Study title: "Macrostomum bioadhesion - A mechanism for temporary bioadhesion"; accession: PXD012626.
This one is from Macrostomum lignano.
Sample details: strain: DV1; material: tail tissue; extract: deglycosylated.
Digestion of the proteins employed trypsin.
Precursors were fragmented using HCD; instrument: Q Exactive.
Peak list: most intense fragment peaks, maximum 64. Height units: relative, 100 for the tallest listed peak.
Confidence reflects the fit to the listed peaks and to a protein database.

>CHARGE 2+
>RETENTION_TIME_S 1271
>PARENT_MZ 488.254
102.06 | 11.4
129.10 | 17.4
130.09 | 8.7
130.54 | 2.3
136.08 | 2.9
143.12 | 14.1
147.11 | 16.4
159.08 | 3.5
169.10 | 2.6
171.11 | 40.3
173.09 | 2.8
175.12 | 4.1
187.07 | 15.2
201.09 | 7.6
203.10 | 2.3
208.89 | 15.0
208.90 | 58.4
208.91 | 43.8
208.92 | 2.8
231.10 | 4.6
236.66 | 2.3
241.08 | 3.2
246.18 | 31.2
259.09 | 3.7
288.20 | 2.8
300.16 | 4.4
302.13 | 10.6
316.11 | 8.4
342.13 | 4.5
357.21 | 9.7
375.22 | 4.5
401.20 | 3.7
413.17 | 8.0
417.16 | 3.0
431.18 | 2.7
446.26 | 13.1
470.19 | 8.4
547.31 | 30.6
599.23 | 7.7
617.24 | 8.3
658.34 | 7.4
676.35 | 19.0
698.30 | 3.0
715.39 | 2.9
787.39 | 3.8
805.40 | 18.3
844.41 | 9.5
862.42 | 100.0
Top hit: IGEETAEVK
Confidence in the match: 0.99
Modifications: none
Molecular formula: C41H70N10O17
Calculated monoisotopic mass: 974.4920 Da
Matched intensity: 71%
Cleavages seen: 8 of 8
Observed mass: 974.493 Da
Order taken from the database: none
Peak annotations:
- 147.11: y1 +K
- 246.18: y2 +V
- 375.22: y3 +E
- 446.26: y4 +A
- 547.31: y5 +T
- 676.35: y6 +E
- 805.40: y7 +E
- 862.42: y8 +G
- 171.11: b2 +IG
- 300.16: b3 +E
- 129.10: y1-18
- 130.09: y1-17
- 357.21: y3-18
- 658.34: y6-18
- 787.39: y7-18
- 844.41: y8-18
- 143.12: a2
- 159.08: internal-GE-28
- 173.09: internal-TA
- 187.07: internal-GE
- 201.09: internal-AE
- 203.10: internal-ET-28
- 231.10: internal-ET
- 241.08: internal-EE-18
- 259.09: internal-EE
- 302.13: internal-ETA
- 316.11: internal-GEE
- 401.20: internal-TAEV
- 417.16: internal-GEET
- 431.18: internal-EETA
- 102.06: immonium E